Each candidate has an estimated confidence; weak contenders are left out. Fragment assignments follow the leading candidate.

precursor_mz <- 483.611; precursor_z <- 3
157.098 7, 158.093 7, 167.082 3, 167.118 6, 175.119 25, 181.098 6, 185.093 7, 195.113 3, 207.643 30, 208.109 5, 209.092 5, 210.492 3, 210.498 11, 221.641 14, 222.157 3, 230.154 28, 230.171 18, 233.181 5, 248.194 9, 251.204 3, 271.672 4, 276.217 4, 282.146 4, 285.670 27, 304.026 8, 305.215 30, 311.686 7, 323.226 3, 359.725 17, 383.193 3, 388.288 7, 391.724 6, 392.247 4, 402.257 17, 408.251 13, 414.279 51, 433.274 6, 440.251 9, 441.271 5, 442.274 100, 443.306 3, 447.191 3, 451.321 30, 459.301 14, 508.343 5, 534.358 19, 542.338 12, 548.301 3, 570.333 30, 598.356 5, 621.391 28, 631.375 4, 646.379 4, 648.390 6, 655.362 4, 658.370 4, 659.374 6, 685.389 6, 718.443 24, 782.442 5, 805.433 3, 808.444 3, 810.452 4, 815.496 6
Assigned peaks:
mz,ion
221.641,b1++
282.146,internal PPS
285.670,b2++
305.215,tag ion
359.725,y4-CH4SO++
391.724,y4++
408.251,y5-CH4SO++
414.279,a1
440.251,y5++
442.274,b1
451.321,y1
534.358,y2-CH4SO
542.338,a2
570.333,b2
598.356,y2
621.391,y3-CH4SO
685.389,y3
718.443,y4-CH4SO
782.442,y4
815.496,y5-CH4SO
ID: (+304.21)-HQPPSM(+15.99)K(+304.21) (prob. 0.99)
Mods: a TMTpro tag on the N-terminus, oxidation on M6 and a TMTpro tag on K7; Molecular formula: C51[13C]14H107N13[15N]4O17S; Matched intensity: 58%; Precursor neutral mass: 1447.811 Da; Order not fixed by the main ion series: none

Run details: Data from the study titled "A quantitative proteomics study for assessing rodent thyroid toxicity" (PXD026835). Sample origin: Rattus norvegicus. Sample conditions: strain: Wistar (RjHan:WI), male; material: liver; fraction: 1. The digest was prepared with trypsin. The measurements used Q Exactive HF as the mass spectrometer and HCD for fragmentation.